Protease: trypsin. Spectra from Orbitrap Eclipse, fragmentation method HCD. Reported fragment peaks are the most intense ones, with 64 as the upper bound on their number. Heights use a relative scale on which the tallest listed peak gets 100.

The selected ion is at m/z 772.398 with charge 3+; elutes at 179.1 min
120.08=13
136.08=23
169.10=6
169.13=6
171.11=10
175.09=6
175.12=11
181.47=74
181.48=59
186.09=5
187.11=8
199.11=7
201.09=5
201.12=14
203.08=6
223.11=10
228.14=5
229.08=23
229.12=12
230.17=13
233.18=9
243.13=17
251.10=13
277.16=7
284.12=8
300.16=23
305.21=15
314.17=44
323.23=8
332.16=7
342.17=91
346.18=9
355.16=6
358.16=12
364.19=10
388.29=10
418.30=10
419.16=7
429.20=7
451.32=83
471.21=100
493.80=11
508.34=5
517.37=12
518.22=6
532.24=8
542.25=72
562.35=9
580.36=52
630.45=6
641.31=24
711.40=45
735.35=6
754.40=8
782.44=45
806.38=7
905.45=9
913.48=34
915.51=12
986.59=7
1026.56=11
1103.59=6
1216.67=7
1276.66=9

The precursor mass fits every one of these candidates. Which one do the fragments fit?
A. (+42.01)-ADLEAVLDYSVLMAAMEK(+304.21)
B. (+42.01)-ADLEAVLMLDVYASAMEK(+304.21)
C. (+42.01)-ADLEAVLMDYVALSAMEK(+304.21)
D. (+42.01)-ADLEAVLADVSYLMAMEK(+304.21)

(+42.01)-ADLEAVLADVSYLMAMEK(+304.21), option D. Totals of matched b and y ions: 10 for A, 11 for B, 10 for C and 13 for D.

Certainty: confident
Peak labels:
mz,ion
136.08,Imm-Y
169.10,internal VS-H2O
171.11,internal AV
175.09,internal MA-CO
187.11,internal VS
201.09,a_2
201.12,internal DL-CO
203.08,internal MA
223.11,internal SY-CO
229.08,b_2
229.12,internal DL
243.13,internal LE
251.10,internal SY
277.16,internal YL
300.16,internal EAV
305.21,intact tag
314.17,a_3
342.17,b_3
346.18,internal SYL-H2O
358.16,internal DLE
364.19,internal SYL
429.20,internal DLEA
451.32,y_1
471.21,b_4
542.25,b_5
562.35,y_2-H2O
580.36,y_2
641.31,b_6
711.40,y_3
754.40,b_7
782.44,y_4
913.48,y_5
1026.56,y_6
1276.66,y_8